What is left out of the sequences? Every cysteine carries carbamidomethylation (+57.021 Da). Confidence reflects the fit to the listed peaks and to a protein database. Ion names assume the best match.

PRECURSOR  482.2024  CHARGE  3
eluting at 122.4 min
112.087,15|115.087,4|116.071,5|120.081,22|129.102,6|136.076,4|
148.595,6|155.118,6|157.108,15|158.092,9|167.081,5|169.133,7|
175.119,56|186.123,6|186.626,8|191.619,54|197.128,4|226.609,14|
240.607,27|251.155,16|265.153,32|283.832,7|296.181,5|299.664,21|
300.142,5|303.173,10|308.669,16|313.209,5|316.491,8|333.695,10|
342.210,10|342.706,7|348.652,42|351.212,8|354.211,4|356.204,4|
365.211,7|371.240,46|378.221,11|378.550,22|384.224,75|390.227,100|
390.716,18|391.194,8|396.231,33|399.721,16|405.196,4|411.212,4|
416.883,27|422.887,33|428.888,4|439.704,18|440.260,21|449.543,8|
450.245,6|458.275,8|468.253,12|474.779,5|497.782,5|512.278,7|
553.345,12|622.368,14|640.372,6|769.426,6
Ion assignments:
  112.09 Imm-R-NH3
  120.08 Imm-F
  148.60 b2-NH3^2
  157.11 b2^2
  158.09 y1-NH3
  175.12 y1
  186.12 y3^2
  191.62 b3-H3PO4^2
  240.61 b3^2
  265.15 b4-H3PO4^2
  296.18 b2-NH3
  313.21 b2
  348.65 b5-H3PO4^2
  354.21 y3-NH3
  371.24 y3
  405.20 b6-H3PO4^2
  440.26 y4-H3PO4
  449.54 precursor-H3PO4^3
  553.35 y5-H3PO4
Ranked matches:
  RRS[+79.9663]FS[+79.9663]IS[+79.9663]PVR | very high, 99%
Modifications: phosphorylation on S3, phosphorylation on S5 and phosphorylation on S7 | Monoisotopic mass: 1443.5826 Da | Bonds covered: 4 of 9 | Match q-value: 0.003 | Protein match: Protein SON (SON, P18583) | Protein positions: 2007-2016 | Observed mass: 1443.585 Da

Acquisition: organism=Homo sapiens. Recorded for this sample: health: multiple myeloma; strain: AMO-1; extract: phosphopeptide enrichment (Fe3+-IMAC). Proteins were digested with trypsin. MS instrument: Q Exactive Plus | fragmentation: HCD.